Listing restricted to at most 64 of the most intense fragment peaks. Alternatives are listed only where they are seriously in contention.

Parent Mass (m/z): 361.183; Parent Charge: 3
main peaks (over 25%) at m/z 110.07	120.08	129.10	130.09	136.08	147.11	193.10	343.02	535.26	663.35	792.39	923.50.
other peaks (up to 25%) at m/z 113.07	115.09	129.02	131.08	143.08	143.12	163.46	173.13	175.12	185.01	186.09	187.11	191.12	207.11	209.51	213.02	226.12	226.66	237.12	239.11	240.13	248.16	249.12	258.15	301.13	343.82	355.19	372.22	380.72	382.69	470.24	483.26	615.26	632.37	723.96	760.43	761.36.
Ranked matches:
#1 AAFEKMQEK - near certain
Monoisotopic mass: 1080.5274 Da | Explained intensity: 39% | Backbone bonds with an ion: 5 of 8
Peak annotations: 115.09 [a2], 120.08 [immonium F], 129.10 [y1-H2O], 130.09 [y1-NH3], 143.08 [b2], 147.11 [y1], 258.15 [y2-H2O], 470.24 [y7++], 535.26 [y4], 663.35 [y5], 792.39 [y6]

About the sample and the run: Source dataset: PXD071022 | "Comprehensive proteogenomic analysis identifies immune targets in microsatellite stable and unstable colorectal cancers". The sample was obtained from Homo sapiens. Sample details: material: primary tumor tissue (colon); clinical group: colorectal adenocarcinoma; extract: HLA class I peptides (W6/32 immunoprecipitation). The peptides were measured without protease digestion. Data were collected on Orbitrap Ascend.